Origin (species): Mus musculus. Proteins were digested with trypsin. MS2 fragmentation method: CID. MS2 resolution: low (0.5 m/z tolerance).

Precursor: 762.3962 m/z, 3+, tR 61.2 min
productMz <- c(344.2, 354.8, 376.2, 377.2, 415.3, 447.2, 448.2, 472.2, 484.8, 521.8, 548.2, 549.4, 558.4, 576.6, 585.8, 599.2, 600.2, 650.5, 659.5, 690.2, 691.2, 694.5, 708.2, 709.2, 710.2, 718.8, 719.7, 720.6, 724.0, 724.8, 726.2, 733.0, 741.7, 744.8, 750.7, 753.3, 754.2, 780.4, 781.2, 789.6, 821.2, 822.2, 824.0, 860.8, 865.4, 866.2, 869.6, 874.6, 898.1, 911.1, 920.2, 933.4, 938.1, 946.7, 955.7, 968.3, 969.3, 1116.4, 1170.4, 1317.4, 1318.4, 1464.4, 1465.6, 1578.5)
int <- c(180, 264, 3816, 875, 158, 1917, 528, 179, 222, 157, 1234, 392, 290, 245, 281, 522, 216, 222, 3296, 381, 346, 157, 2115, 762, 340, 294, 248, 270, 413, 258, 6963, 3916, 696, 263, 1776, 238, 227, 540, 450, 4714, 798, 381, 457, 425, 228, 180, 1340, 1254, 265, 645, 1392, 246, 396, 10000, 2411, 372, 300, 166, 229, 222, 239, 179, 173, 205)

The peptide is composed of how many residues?
The peptide is 17 residues long.

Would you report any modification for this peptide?
Yes. Reportable: a TMT 6/10/11-plex tag on the N-terminus, carbamidomethylation on C14 and a TMT 6/10/11-plex tag on K17.

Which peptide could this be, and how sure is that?
- [TMT6plex]-NAGPNTNGSQFFIC[Carbamidomethyl]TAK[TMT6plex] 99%

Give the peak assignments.
y4++ 354.8, y1 376.2, y1 isotope 377.2, b2 415.3, y2 447.2, y2 isotope 448.2, b3 472.2, y6++ 484.8, y3 548.2, y7++ 558.4, b10-H2O++ 576.6, b10++ 585.8, b11++ 659.5, y4-H2O 690.2, y4 708.2, y4 isotope 709.2, b12++ 733.0, b13-H2O++ 780.4, b13++ 789.6, y5 821.2, y5 isotope 822.2, b14++ 869.6, b15++ 920.2, b16-H2O++ 946.7, b16++ 955.7, y6 968.3, b10 1170.4, b11 1317.4

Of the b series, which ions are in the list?
b2, b3, b10, b11, b12, b13, b14, b15 and b16.

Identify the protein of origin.
Peptidyl-prolyl cis-trans isomerase A (Ppia, P17742), residues 102 to 118.

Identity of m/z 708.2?
The peak at m/z 708.2 comes from y4, that is, the last 4 residues (CTAK), charge 1+.

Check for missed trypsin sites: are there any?
None were missed.